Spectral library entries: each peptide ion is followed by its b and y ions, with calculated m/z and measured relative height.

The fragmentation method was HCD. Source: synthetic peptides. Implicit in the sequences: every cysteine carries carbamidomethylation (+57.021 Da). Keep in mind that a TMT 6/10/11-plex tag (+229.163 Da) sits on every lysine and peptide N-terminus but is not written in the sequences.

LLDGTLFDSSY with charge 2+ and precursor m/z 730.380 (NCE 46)
182.081 (460) [y(1)]; 269.113 (150) [y(2)]; 343.254 (630) [b(1)]; 456.338 (400) [b(2)]; 571.365 (940) [b(3)]; 628.387 (650) [b(4)]
729.434 (1000) [b(5)]; 842.518 (170) [b(6)]; 989.587 (20) [b(7)]; 1104.614 (20) [b(8)]

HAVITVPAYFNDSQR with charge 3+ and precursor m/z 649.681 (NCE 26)
175.119 (20) [y(1)]; 269.171 (60) [b(3) 2+]; 325.713 (90) [b(4) 2+]; 367.229 (1000) [b(1)]; 376.237 (240) [b(5) 2+]; 390.210 (50) [y(3)]
425.771 (50) [b(6) 2+]; 438.266 (40) [b(2)]; 465.209 (20) [y(7) 2+]; 474.297 (20) [b(7) 2+]; 505.237 (30) [y(4)]; 509.816 (30) [b(8) 2+]
537.335 (150) [b(3)]; 549.254 (770) [y(9) 2+]; 598.788 (40) [y(10) 2+]; 619.279 (90) [y(5)]; 751.466 (190) [b(5)]; 766.348 (160) [y(6)]
850.535 (250) [b(6)]; 929.411 (170) [y(7)]; 1000.448 (110) [y(8)]; 1018.625 (20) [b(8)]; 1097.501 (880) [y(9)]; 1196.569 (20) [y(10)]
1297.617 (10) [y(11)]

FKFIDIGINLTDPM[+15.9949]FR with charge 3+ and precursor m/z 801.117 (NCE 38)
175.119 (150) [y(1)]; 322.187 (75) [y(2)]; 367.752 (75) [b(2) 2+]; 377.239 (50) [b(1)]; 441.286 (162) [b(3) 2+]; 497.828 (88) [b(4) 2+]
555.342 (1000) [b(5) 2+]; 566.276 (288) [y(4)]; 611.884 (112) [b(6) 2+]; 640.394 (450) [b(7) 2+]; 696.936 (100) [b(8) 2+]; 734.497 (38) [b(2)]
753.958 (200) [b(9) 2+]; 782.350 (25) [y(6)]; 810.500 (38) [b(10) 2+]; 881.565 (62) [b(3)]; 918.537 (62) [b(12) 2+]; 994.649 (25) [b(4)]
1009.477 (12) [y(8)]; 1109.676 (150) [b(5)]; 1222.760 (25) [b(6)]; 1279.781 (75) [b(7)]

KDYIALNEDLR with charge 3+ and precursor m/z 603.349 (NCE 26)
175.119 (40) [y(1)]; 288.203 (940) [y(2)]; 294.218 (10) [b(1) 2+]; 351.731 (300) [b(2) 2+]; 403.230 (20) [y(3)]; 433.263 (50) [b(3) 2+]
489.805 (90) [b(4) 2+]; 525.323 (80) [b(5) 2+]; 581.865 (60) [b(6) 2+]; 638.887 (40) [b(7) 2+]; 646.315 (10) [y(5)]; 703.408 (40) [b(8) 2+]
759.400 (10) [y(6)]; 760.922 (1000) [b(9) 2+]; 817.464 (20) [b(10) 2+]; 830.437 (30) [y(7)]; 1106.584 (40) [y(9)]

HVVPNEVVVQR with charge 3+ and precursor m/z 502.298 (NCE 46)
175.119 (210) [y(1)]; 233.652 (20) [b(2) 2+]; 283.187 (10) [b(3) 2+]; 303.178 (70) [y(2)]; 367.229 (1000) [b(1)]; 402.246 (130) [y(3)]
466.298 (600) [b(2)]; 501.314 (240) [y(4)]; 565.366 (230) [b(3)]; 600.383 (130) [y(5)]; 729.425 (70) [y(6)]; 776.462 (10) [b(5)]
843.468 (100) [y(7)]; 940.521 (40) [y(8)]